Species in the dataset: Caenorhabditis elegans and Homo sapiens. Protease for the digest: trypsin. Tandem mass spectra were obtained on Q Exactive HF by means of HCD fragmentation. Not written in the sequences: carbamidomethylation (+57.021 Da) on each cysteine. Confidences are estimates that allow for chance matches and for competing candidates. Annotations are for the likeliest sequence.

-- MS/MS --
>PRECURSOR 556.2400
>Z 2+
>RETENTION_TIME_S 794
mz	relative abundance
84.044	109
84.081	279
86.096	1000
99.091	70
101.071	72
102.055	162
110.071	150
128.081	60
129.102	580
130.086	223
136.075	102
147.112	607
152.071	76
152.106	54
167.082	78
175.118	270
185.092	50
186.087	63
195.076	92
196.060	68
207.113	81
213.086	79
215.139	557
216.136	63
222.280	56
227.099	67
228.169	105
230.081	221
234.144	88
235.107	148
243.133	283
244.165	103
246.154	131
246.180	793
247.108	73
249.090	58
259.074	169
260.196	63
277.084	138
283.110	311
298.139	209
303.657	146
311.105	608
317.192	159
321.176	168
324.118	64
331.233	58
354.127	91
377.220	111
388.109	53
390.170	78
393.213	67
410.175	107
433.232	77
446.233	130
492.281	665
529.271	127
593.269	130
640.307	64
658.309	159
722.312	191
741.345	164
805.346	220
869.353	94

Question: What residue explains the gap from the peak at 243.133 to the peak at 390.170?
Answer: The distance between the peaks is 147.037, which fits the residue mass of methionine (M) with oxidation, 147.035.

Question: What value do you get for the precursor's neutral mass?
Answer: 1110.465 Da [(m/z − 1.00728) × 2].

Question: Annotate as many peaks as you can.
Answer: y1 at 175.118; y2 at 246.154; y3 at 317.192; y4 at 446.233; y5 at 593.269; y6 at 722.312; y7 at 869.353; b2 at 243.133; b3 at 390.170; y5-CH4SO at 529.271; y6-CH4SO at 658.309; y7-CH4SO at 805.346; a2 at 215.139; imm(E-H2O) at 84.044; imm(L/I) at 86.096; imm(E) at 102.055

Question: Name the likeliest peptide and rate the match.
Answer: {"LEM[Oxidation]EM[Oxidation]EAAR": "99%"}

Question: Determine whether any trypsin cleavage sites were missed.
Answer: None present.

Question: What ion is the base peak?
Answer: m/z 86.096 = imm(L/I); the immonium ion of leucine or isoleucine.

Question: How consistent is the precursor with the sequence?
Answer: The expected m/z is 556.2415, making the error -2.8 ppm.

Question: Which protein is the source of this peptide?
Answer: Non-POU domain-containing octamer-binding protein (NONO, Q15233, Homo sapiens), residues 296 to 304.